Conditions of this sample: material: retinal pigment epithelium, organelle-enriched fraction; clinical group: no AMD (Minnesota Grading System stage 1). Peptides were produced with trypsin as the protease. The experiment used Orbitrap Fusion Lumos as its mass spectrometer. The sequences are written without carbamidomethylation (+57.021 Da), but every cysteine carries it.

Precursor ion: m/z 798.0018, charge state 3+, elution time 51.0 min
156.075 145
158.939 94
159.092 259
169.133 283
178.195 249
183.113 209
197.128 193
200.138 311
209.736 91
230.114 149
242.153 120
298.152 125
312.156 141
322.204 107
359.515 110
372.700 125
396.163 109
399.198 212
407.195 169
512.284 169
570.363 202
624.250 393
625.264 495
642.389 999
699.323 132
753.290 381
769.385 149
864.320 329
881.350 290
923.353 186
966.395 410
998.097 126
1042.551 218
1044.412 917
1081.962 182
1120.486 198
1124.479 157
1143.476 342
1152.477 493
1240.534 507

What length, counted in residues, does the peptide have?
The peptide has 20 residues.

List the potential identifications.
- TQSGNHPEDWPVYQEGCMEK [99%]

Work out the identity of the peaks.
{"y8": 1044.412, "y10": 1240.534, "b6": 625.264, "b10": 1152.477, "b9": 966.395, "y5": 624.250, "y6": 753.290, "y9": 1143.476, "y7-NH3": 864.320, "y7": 881.350, "internal-PV-CO": 169.133, "imm W": 159.092, "internal-PV": 197.128, "y18 2+": 1081.962, "y3": 407.195, "a10": 1124.479, "b2": 230.114, "internal-SGNH": 396.163}

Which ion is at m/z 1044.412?
The ion observed at m/z 1044.412 is y8. It represents the last 8 residues (YQEGCMEK), charge 1+.

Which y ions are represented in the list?
y3, y5, y6, y7, y8, y9, y10 and y18.

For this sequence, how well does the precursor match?
The calculated m/z equals 798.0038; accordingly, the error equals -2.5 ppm.